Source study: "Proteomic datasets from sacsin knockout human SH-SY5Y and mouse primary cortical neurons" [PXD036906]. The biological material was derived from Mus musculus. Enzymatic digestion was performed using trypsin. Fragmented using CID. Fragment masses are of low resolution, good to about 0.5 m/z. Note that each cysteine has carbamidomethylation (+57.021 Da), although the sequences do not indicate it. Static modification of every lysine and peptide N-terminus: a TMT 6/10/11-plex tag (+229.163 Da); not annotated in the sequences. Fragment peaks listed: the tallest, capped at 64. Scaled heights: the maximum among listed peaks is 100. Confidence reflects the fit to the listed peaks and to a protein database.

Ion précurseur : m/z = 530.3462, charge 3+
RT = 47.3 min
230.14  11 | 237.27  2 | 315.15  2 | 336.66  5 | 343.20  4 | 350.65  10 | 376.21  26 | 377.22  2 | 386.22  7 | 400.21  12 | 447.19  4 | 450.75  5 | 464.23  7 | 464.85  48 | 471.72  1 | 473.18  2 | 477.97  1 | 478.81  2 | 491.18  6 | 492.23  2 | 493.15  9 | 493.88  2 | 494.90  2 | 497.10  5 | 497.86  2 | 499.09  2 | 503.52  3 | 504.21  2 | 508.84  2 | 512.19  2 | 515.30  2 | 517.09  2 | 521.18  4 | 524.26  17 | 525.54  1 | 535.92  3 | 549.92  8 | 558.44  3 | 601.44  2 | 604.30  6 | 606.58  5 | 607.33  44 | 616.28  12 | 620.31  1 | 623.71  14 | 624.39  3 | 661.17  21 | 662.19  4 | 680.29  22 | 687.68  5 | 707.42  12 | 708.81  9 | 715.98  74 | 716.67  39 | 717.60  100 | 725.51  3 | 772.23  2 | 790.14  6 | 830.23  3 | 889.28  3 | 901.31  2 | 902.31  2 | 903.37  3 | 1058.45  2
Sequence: LKVEGLDK
Posterior probability: 99%
Modifications: only the fixed ones
Monoisotopic mass: 1588.0168 Da
Matched intensity: 38%
Species: Mus musculus
Neutral mass: 1588.017 Da
Annotation: b4++ 464.85; b7++ 607.33; y1 376.21; y4 661.17; prec-H2O+++ 524.26; y7++ 623.71; b3++ 400.21; b2++ 350.65; b5++ 493.15; b6++ 549.92; y2 491.18; y3 604.30; b1 343.20; y4 M+1 662.19; y1 M+1 377.22; y2-H2O 473.18; y2 M+1 492.23